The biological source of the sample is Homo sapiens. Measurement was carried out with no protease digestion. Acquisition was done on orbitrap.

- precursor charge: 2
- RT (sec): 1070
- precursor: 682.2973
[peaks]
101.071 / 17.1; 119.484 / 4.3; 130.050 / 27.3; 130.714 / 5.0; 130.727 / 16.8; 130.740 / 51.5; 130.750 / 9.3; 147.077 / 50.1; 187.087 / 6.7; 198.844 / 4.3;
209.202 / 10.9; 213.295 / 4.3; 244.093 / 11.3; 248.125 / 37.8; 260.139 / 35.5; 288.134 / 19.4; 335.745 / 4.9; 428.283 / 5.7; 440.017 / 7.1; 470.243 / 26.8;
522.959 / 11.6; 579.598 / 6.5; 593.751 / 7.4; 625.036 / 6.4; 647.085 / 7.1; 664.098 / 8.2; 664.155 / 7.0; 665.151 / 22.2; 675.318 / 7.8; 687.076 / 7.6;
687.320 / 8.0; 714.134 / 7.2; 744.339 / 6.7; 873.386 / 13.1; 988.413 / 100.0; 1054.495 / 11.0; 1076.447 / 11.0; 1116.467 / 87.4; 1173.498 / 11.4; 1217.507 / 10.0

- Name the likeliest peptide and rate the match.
  1) TWQRDGEDQTQ: secure, 99%

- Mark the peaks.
  b8 at 988.413, b9 at 1116.467, y1 at 147.077, y2 at 248.125, a2 at 260.139, y1-NH3 at 130.050, b2 at 288.134, imm Q at 101.071, b7 at 873.386, int DQ at 244.093, y9 at 1076.447, b10 at 1217.507, b5 at 687.320, b6 at 744.339

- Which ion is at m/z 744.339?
  Peak m/z 744.339 -> b6: the first 6 residues (TWQRDG), charge 1+.

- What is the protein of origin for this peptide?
  HLA class I histocompatibility antigen, A alpha chain (HLA-A, P04439), residues 240 to 250 (shared; other genes: 4).